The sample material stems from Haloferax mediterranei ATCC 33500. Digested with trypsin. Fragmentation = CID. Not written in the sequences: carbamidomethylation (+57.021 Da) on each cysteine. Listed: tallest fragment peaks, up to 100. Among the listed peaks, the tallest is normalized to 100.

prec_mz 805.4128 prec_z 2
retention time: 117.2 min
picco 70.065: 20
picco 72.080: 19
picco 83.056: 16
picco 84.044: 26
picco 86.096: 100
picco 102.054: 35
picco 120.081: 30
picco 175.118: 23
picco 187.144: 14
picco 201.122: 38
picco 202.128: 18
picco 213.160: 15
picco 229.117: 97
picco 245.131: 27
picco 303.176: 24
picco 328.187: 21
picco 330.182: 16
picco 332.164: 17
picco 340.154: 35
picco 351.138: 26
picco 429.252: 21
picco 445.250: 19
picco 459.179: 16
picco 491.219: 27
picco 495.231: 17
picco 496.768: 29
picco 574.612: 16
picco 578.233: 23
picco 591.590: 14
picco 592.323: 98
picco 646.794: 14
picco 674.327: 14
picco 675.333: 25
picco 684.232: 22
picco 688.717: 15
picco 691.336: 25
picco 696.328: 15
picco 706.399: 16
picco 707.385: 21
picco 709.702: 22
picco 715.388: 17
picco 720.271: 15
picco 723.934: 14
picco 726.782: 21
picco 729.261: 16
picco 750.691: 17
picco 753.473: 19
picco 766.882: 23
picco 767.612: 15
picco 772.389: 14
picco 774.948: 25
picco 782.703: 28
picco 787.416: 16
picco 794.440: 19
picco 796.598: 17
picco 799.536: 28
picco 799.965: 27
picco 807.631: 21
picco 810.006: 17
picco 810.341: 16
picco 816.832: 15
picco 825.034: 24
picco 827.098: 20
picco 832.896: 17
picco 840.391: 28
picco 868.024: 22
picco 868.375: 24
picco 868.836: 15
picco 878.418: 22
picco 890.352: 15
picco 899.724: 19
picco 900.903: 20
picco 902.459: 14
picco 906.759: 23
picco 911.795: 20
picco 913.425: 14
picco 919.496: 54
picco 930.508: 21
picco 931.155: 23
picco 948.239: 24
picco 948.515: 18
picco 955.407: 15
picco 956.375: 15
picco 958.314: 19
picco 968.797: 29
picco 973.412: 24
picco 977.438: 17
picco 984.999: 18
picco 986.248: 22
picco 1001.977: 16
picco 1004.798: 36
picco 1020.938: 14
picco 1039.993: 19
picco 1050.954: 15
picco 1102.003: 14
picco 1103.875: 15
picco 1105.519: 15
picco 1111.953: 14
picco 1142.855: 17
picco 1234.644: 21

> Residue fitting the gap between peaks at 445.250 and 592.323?
The distance between the peaks is 147.073, which fits the residue mass of phenylalanine (F), 147.068.

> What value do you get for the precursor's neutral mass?
It is 1608.811 Da, since (m/z − 1.00728) × 2 gives that value.

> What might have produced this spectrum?
DLFDSIDVLFAAQR
Certainty: 99%

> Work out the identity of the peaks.
86.096 is immonium L/I; 592.323 is y5; 229.117 is b2; 919.496 is y8; 201.122 is a2; 120.081 is immonium F; 491.219 is b4; 84.044 is immonium Q-NH3; 691.336 is b6; 303.176 is y2; 175.118 is y1; 1234.644 is y11; 328.187 is int IDV; 72.080 is immonium V; 445.250 is y4; 902.459 is y8-NH3

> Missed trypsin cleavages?
The peptide contains none.

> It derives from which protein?
2-keto-3-deoxygluconate kinase (kdgK1, I3R1Y9), residues 184 to 197.